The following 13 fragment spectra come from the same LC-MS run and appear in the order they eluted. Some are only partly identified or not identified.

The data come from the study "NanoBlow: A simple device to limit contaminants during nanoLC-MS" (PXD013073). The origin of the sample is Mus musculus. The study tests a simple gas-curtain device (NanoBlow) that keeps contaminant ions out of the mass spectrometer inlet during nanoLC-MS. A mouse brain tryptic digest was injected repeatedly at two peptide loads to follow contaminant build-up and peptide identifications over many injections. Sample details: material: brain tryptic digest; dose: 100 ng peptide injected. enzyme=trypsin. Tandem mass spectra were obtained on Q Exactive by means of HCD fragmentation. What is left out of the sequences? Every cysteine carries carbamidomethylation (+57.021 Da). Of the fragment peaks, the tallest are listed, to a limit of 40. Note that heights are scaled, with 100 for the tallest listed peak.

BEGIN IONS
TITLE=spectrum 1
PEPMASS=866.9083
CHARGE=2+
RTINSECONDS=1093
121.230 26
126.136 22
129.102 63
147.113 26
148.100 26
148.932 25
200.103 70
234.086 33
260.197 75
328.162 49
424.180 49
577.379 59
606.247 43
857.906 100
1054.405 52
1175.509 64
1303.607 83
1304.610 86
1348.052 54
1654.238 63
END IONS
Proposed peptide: no peptide assigned

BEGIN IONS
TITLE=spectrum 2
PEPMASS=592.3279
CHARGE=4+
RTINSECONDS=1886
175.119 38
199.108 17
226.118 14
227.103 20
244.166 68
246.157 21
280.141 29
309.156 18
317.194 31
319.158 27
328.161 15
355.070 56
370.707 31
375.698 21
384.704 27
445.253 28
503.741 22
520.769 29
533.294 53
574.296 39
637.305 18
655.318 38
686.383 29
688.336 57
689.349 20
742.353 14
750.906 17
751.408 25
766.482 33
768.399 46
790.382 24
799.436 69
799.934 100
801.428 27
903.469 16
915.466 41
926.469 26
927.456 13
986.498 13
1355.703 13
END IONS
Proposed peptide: no reliable match

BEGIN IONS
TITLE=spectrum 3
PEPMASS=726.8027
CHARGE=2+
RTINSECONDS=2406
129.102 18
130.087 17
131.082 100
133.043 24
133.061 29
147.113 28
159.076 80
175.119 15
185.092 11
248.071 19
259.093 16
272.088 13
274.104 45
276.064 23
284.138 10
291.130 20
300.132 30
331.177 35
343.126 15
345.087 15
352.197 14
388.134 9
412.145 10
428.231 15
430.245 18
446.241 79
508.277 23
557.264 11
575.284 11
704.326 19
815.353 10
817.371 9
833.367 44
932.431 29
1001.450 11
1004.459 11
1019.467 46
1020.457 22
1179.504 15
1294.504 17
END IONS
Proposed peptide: SADCSVEEEPW(ox)K
Confidence in the match: 0.70
Fragment annotation:
m/z 129.102: y1-H2O
m/z 130.087: y1-NH3
m/z 131.082: a2
m/z 133.043: immonium C(cam)
m/z 147.113: y1
m/z 159.076: b2
m/z 248.071: internal CS
m/z 259.093: internal EE
m/z 274.104: b3
m/z 276.064: internal DC
m/z 300.132: internal PW(ox)
m/z 331.177: y2-H2O
m/z 388.134: internal EEE
m/z 428.231: y3-H2O
m/z 446.241: y3
m/z 575.284: y4
m/z 704.326: y5
m/z 815.353: y6-H2O
m/z 833.367: y6
m/z 932.431: y7
m/z 1001.450: y8-H2O
m/z 1019.467: y8
m/z 1179.504: y9

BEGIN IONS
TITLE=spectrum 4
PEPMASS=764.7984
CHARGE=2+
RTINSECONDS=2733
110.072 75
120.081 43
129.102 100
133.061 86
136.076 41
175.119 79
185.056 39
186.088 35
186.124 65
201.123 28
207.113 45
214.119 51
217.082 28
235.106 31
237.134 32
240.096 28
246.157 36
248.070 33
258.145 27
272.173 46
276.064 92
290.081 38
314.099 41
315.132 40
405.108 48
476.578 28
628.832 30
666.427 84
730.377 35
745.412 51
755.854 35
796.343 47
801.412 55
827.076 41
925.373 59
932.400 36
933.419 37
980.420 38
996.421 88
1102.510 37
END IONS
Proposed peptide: DCEQAENW(diox)M(ox)AAR
Confidence in the match: 0.85
Fragment annotation:
m/z 175.119: y1
m/z 246.157: y2
m/z 248.070: a2
m/z 276.064: b2
m/z 315.132: internal AEN
m/z 405.108: b3
m/z 796.343: y6
m/z 925.373: y7
m/z 996.421: y8

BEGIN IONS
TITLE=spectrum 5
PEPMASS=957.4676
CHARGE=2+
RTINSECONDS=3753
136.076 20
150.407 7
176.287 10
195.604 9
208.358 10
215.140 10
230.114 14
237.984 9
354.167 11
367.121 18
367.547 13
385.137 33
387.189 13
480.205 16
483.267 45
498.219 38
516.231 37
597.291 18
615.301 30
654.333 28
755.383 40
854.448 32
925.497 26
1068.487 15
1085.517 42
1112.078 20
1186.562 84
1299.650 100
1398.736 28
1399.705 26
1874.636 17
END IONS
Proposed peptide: EGDTLVLTCAVTGNPRPN
Confidence in the match: 0.99
Fragment annotation:
m/z 215.140: internal TL
m/z 230.114: y2
m/z 385.137: b4-H2O
m/z 387.189: internal GDTL
m/z 483.267: y4
m/z 498.219: b5-H2O
m/z 516.231: b5
m/z 597.291: b6-H2O
m/z 615.301: b6
m/z 654.333: y6
m/z 755.383: y7
m/z 854.448: y8
m/z 925.497: y9
m/z 1068.487: y10-NH3
m/z 1085.517: y10
m/z 1186.562: y11
m/z 1299.650: y12
m/z 1398.736: y13

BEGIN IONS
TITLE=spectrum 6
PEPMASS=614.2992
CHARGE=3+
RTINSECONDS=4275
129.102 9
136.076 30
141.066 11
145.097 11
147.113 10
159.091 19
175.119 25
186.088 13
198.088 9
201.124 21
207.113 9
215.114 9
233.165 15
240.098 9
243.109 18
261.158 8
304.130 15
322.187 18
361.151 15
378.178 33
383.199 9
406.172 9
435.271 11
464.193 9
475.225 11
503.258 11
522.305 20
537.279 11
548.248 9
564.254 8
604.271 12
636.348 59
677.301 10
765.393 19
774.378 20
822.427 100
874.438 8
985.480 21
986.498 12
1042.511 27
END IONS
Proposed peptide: HSQALVEMAEQ(deam)LEQAR
Confidence in the match: 0.75
Fragment annotation:
m/z 175.119: y1
m/z 383.199: b7^2+
m/z 503.258: y4
m/z 537.279: b5
m/z 604.271: b11-H2O^2+
m/z 636.348: b6
m/z 765.393: b7

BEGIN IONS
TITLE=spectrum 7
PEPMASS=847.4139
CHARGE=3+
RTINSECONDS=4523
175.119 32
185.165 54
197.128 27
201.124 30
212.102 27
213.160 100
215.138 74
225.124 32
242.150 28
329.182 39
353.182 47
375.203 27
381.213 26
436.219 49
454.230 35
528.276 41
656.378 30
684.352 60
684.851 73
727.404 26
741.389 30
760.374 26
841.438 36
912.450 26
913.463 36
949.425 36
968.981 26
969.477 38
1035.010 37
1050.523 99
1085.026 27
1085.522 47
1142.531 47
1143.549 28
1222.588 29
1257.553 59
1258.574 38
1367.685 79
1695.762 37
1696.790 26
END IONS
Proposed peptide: ELQTMLKPGGQVDGDEALEFYAK isolated at M+1
Confidence in the match: 0.80
Other possibilities: ELQTMLKPGGQ(deam)VDGDEALEFYAK (confidence 0.05)
Deamidation and a 13C precursor both add about 1 Da.
Fragment annotation for the first candidate:
m/z 201.124: y2-NH3
m/z 212.102: internal PGG
m/z 215.138: a2
m/z 225.124: b2-H2O
m/z 353.182: b3-H2O
m/z 381.213: y3
m/z 454.230: b4-H2O
m/z 528.276: y4
m/z 841.438: y7
m/z 912.450: y17^2+
m/z 968.981: y18^2+
m/z 969.477: y18^2+ isotope
m/z 1085.026: y20^2+
m/z 1085.522: y9
m/z 1142.531: y10
m/z 1257.553: y11
m/z 1695.762: y16

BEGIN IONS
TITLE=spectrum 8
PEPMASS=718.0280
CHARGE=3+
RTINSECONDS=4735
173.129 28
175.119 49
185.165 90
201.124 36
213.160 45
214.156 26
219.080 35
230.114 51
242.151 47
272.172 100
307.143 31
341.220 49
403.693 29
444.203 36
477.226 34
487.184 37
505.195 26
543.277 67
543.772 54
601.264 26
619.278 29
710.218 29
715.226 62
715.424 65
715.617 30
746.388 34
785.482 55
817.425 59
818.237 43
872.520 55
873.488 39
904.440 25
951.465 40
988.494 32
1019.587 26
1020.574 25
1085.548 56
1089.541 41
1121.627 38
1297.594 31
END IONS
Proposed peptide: GVFHMPHFIPPDCQSLLR isolated at M+1
Confidence in the match: 0.90
Fragment annotation:
m/z 175.119: y1
m/z 403.693: b7^2+
m/z 477.226: b8^2+
m/z 543.277: y9^2+
m/z 988.494: y8
m/z 1085.548: y9

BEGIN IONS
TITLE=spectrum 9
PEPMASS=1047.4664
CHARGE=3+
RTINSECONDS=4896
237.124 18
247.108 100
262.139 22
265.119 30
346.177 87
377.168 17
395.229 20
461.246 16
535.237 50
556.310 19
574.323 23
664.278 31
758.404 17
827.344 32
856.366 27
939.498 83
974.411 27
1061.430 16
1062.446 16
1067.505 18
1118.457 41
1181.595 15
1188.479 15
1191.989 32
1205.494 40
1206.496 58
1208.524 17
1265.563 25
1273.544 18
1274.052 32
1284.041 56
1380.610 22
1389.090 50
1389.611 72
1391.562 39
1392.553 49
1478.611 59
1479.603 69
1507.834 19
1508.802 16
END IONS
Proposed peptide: YTVPLPSPVQDSENLSGESGSFYEGTDDK with a sodium ion in place of a proton (+21.982 Da) (unlocalised)
Confidence in the match: 0.90
Fragment annotation:
m/z 237.124: a2
m/z 247.108: b2-H2O
m/z 262.139: y2
m/z 265.119: b2
m/z 346.177: b3-H2O
m/z 377.168: y3
m/z 395.229: internal PLPS
m/z 461.246: b4
m/z 535.237: y5
m/z 556.310: b5-H2O
m/z 574.323: b5
m/z 664.278: y6
m/z 758.404: b7
m/z 827.344: y7
m/z 974.411: y8
m/z 1061.430: y9
m/z 1118.457: y10
m/z 1188.479: y11-NH3
m/z 1191.989: y22^2+
m/z 1205.494: y11
m/z 1206.496: y11 isotope
m/z 1284.041: y24^2+
m/z 1380.610: y26-NH3^2+
m/z 1389.090: y26^2+
m/z 1391.562: y13
m/z 1392.553: y13 isotope
m/z 1478.611: y14
m/z 1479.603: y14 isotope

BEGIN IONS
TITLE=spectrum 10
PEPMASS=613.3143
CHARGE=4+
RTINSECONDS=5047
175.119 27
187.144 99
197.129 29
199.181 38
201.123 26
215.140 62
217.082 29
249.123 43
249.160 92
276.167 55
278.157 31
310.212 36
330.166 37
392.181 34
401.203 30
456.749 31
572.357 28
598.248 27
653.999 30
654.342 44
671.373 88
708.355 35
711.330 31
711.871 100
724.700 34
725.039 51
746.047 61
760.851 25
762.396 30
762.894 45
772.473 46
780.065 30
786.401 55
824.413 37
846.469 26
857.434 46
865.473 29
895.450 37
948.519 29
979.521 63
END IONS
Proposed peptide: no confident match

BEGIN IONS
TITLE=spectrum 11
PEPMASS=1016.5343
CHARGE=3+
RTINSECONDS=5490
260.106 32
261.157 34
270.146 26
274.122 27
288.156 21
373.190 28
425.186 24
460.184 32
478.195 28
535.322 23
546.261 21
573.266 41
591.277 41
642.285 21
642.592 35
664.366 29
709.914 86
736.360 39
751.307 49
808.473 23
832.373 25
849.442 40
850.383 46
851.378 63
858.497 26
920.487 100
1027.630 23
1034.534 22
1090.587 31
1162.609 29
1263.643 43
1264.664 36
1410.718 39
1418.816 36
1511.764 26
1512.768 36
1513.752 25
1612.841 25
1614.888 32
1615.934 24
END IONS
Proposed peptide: GLNPPHRVKSISM(ox)TTFTQQEIEFLQK isolated at M+2
Confidence in the match: 0.55
Other possibilities: GLN(deam)PPHRVKSISM(ox)TTFTQQEIEFLQK isolated at M+1 (confidence 0.30)
Deamidation and a 13C precursor both add about 1 Da.
Fragment annotation for the first candidate:
m/z 535.322: y4
m/z 664.366: y5
m/z 1034.534: y8
m/z 1162.609: y9
m/z 1263.643: y10
m/z 1410.718: y11
m/z 1511.764: y12
m/z 1512.768: y12 isotope
m/z 1612.841: y13

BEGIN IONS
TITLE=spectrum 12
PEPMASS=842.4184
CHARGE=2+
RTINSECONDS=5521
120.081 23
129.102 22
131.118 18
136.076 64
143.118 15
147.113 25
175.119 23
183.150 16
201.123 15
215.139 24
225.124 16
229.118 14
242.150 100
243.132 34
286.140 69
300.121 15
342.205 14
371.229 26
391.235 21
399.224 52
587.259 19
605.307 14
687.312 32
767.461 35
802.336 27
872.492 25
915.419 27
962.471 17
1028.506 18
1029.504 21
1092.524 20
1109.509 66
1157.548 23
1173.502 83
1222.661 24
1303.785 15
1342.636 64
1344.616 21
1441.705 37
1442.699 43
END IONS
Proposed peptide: LQVGQELIDYFSDR isolated at M+1
Confidence in the match: 0.40
Other possibilities: LQ(deam)VGQELIDYFSDR (confidence 0.20)
Deamidation and a 13C precursor both add about 1 Da.
Fragment annotation for the first candidate:
m/z 120.081: immonium F
m/z 136.076: immonium Y
m/z 175.119: y1
m/z 225.124: b2-NH3
m/z 242.150: b2
m/z 342.205: internal LID
m/z 687.312: y5
m/z 802.336: y6
m/z 915.419: y7
m/z 1028.506: y8
m/z 1029.504: y8 isotope
m/z 1157.548: y9
m/z 1342.636: y11
m/z 1441.705: y12
m/z 1442.699: y12 isotope

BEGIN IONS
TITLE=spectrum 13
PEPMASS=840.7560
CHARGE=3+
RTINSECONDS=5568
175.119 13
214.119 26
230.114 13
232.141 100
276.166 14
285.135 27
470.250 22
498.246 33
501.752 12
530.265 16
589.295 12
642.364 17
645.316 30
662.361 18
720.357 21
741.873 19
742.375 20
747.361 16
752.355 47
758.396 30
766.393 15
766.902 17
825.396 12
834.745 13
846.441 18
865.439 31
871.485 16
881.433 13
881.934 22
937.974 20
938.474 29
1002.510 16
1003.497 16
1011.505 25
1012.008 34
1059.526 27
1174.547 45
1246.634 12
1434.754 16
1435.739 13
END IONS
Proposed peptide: VNFHFILFNNVDGHLYELDGR isolated at M+1
Confidence in the match: 0.90
Fragment annotation:
m/z 175.119: y1
m/z 214.119: b2
m/z 232.141: y2
m/z 285.135: internal FH
m/z 470.250: a4
m/z 498.246: b4
m/z 501.752: y8^2+
m/z 530.265: y9^2+
m/z 589.295: y5
m/z 645.316: b5
m/z 720.357: y18^3+
m/z 752.355: y6
m/z 758.396: b6
m/z 834.745: precursor-NH3^3+
m/z 865.439: y7
m/z 871.485: b7
m/z 881.433: y15^2+
m/z 881.934: y15^2+ isotope
m/z 937.974: y16^2+
m/z 938.474: y16^2+ isotope
m/z 1002.510: y8
m/z 1011.505: y17^2+
m/z 1012.008: y17^2+ isotope
m/z 1059.526: y9
m/z 1174.547: y10
m/z 1246.634: b10